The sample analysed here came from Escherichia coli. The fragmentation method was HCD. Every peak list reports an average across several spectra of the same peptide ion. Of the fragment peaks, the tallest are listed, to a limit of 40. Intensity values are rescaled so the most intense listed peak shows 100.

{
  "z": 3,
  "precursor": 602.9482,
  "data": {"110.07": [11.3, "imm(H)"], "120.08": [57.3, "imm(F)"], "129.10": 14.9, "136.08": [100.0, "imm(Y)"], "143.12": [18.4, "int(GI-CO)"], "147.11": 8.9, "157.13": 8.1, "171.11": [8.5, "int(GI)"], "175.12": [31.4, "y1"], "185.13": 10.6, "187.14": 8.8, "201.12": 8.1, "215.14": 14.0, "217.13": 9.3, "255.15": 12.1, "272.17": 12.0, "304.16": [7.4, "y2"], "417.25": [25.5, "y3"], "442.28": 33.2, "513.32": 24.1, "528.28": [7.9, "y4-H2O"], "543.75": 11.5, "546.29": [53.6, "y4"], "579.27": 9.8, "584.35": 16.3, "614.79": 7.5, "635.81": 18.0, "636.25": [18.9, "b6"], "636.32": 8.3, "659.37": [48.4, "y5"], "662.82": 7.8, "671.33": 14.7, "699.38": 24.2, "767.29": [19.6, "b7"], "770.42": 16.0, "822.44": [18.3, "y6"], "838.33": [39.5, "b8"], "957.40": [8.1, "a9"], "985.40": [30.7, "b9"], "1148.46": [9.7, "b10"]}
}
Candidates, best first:
* C(pyrocam)AGINHMAFYLELER - high, 99%
Mods: cyclised carbamidomethylation on C1
Matched intensity: 63%
Backbone bonds with an ion: 9 of 14
Stretches of unproven order: C1-H6